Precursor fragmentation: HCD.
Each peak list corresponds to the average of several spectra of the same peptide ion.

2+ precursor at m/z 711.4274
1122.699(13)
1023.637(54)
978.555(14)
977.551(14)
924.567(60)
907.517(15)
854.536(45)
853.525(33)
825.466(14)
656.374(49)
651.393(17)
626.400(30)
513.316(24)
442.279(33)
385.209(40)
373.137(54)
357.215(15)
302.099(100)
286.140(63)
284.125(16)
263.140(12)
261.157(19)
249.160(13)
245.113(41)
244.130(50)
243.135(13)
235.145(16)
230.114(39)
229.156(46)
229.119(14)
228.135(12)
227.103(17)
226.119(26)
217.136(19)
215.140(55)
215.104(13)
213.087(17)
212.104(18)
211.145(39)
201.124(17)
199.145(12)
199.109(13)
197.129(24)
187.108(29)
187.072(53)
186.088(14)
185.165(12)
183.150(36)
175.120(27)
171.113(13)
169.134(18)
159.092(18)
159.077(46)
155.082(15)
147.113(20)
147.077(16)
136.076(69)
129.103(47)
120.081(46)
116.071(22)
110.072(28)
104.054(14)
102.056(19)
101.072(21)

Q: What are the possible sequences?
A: ADLVVANILAGPLR
ID confidence: 99%

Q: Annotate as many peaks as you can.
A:
175.120,y(1)
442.279,y(4)
513.316,y(5)
626.400,y(6)
853.525,y(8)
924.567,y(9)
1023.637,y(10)
1122.699,y(11)
187.072,b(2)
159.077,a(2)
226.119,AGP internal

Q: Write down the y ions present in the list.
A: y1, y4, y5, y6, y8, y9, y10 and y11.

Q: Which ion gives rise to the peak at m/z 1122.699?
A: The signal at m/z 1122.699 is annotated y(11): the last 11 residues (VVANILAGPLR), charge 1+.

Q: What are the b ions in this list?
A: b2.